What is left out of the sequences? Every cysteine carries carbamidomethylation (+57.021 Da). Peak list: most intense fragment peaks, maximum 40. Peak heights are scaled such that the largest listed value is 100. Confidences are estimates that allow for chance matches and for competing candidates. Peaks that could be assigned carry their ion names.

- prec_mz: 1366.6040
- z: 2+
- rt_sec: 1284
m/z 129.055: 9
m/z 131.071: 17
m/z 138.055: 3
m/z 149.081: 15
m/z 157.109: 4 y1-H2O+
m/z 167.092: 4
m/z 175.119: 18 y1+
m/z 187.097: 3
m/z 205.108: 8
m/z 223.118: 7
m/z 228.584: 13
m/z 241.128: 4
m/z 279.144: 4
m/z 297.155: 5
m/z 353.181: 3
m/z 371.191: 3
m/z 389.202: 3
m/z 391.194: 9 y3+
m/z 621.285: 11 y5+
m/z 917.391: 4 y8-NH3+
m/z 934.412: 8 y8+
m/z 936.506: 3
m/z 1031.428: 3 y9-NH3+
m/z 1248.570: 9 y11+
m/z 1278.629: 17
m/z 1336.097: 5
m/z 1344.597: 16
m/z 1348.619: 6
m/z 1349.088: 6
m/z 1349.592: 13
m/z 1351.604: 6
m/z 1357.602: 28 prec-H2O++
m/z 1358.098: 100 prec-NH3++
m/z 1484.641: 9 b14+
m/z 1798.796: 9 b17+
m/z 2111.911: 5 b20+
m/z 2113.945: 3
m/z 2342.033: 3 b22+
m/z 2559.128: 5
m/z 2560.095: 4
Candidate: RGPNYTSGYGTNSELSNPSETESER (prob. 60%); else other (prob. 40%)

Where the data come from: Material from Homo sapiens was analysed. The sample: material: stress granule immunoprecipitate; genotype: FUS P525L; treatment: anti-GFP pull-down (GFP-G3BP1); stress: sodium arsenite 0.5 mM. Peptides were produced with trypsin as the protease. Instrument = Orbitrap Exploris 480; fragmentation = HCD.